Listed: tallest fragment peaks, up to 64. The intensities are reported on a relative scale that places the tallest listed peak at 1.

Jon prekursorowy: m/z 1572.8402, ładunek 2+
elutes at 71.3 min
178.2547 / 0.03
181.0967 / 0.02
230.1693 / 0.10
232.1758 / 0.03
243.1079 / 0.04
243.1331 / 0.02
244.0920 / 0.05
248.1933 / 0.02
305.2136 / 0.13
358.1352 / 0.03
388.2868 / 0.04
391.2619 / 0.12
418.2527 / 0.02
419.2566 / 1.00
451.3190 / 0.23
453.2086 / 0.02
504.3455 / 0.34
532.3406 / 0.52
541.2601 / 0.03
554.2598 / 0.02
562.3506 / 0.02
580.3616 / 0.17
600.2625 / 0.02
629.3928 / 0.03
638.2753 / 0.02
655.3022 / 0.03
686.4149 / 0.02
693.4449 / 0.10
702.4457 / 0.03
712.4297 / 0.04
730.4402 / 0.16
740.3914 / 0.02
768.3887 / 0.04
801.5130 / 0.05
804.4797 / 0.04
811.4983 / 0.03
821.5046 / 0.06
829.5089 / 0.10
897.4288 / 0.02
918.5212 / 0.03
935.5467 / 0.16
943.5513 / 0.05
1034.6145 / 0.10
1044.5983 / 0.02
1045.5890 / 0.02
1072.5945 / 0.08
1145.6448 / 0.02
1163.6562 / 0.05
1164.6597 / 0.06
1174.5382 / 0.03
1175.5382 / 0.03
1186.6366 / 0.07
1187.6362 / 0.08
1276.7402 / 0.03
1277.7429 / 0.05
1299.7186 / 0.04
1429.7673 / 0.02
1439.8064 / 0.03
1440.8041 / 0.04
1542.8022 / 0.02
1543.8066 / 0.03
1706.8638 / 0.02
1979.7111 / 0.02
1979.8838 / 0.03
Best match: [TMTpro]-NIPTVNENLENYYLEVNQLEK[TMTpro]
Certainty: confident, 99%
Alternatives: n/a
Mods: a TMTpro tag on the N-terminus and a TMTpro tag on K21 | Formula: C128[13C]14H224N30[15N]4O45 | Error: +0.7 ppm | Explained intensity: 87% | Protein: Lumican (LUM, P51884)
Interpreted peaks: {"int(NQ)": 243.1079, "int(LE)": 243.1331, "int(NE)": 244.0920, "intact tag": 305.2136, "int(NEN)": 358.1352, "a1": 391.2619, "b1": 419.2566, "y1": 451.3190, "a2": 504.3455, "b2": 532.3406, "int(PTVNE)": 541.2601, "int(NYYL)": 554.2598, "y2-H2O": 562.3506, "y2": 580.3616, "b3": 629.3928, "int(PTVNEN)": 655.3022, "y3": 693.4449, "a4": 702.4457, "b4-H2O": 712.4297, "b4": 730.4402, "a5": 801.5130, "y4-NH3": 804.4797, "b5-H2O": 811.4983, "y4": 821.5046, "b5": 829.5089, "y5-NH3": 918.5212, "y5": 935.5467, "b6": 943.5513, "y6": 1034.6145, "a7": 1044.5983, "b7": 1072.5945, "y7-H2O": 1145.6448, "y7": 1163.6562, "y7 iso1": 1164.6597, "b8": 1186.6366, "b8 iso1": 1187.6362, "y8": 1276.7402, "y8 iso1": 1277.7429, "b9": 1299.7186, "y9": 1439.8064, "y9 iso1": 1440.8041, "b11": 1542.8022, "b11 iso1": 1543.8066}

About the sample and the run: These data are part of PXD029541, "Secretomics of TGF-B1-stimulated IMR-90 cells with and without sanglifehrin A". Organism of origin: Homo sapiens. Sample details: strain: IMR-90; material: lung fibroblast culture supernatant (secretome); method: TMT multiplexed, Orbitrap Fusion Lumos; extract: tryptic peptides. The protein sample was treated with trypsin for digestion.